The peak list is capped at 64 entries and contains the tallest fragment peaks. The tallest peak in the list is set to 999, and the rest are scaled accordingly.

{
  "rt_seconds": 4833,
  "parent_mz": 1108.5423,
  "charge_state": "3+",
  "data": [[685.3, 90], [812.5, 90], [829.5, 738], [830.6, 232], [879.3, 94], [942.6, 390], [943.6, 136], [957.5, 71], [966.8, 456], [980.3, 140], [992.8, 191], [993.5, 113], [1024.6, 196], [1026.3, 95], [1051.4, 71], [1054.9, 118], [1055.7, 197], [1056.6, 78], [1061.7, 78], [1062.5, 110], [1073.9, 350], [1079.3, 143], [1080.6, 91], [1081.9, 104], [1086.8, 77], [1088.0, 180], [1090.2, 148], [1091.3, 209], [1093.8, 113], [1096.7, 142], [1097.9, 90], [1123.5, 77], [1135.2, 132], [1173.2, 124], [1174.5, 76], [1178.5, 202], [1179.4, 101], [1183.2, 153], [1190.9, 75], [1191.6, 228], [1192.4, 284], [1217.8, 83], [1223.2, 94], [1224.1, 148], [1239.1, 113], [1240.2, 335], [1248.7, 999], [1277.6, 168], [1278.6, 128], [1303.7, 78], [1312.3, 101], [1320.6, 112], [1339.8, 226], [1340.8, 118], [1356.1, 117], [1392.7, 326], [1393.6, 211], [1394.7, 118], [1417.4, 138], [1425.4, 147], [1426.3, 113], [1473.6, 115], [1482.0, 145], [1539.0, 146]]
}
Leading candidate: C[Pyro-carbamidomethyl]QGGNNAGHTVVVDGKEYDFHLLPSGIINTK
Certainty: 0.65
Lower-ranked matches: none
Matched peaks: b7+ at 685.3, y8-NH3+ at 812.5, y8+ at 829.5, y8+ isotope at 830.6, b9+ at 879.3, y9+ at 942.6, y9+ isotope at 943.6, y17-H2O++ at 957.5, y17++ at 966.8, b10+ at 980.3, a11+ at 1051.4, y10+ at 1055.7, y10+ isotope at 1056.6, y19++ at 1073.9, y20++ at 1123.5, b21++ at 1135.2, b12+ at 1178.5, b12+ isotope at 1179.4, b22++ at 1191.6, y22++ at 1223.2, b23-H2O++ at 1239.1, b13+ at 1277.6, b13+ isotope at 1278.6, y12+ at 1339.8, y12+ isotope at 1340.8, b14+ at 1392.7, b14+ isotope at 1393.6, b27++ at 1425.4, b28++ at 1482.0, b29++ at 1539.0

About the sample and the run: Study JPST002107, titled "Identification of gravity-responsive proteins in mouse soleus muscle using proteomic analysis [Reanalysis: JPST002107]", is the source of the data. In terms of species, the sample is from Mus musculus. Proteomic study of mouse soleus muscle under altered gravity (spaceflight, hypergravity and hindlimb unloading) to find gravity-responsive proteins linked to muscle and bone loss. Muscles from male C57BL/6J mice were analysed against matched controls, and soluble and insoluble protein fractions appear to have been measured separately. Digestion protease: trypsin. Instrument used: LTQ Orbitrap Elite. Expect fragment mass errors of up to 0.5 m/z.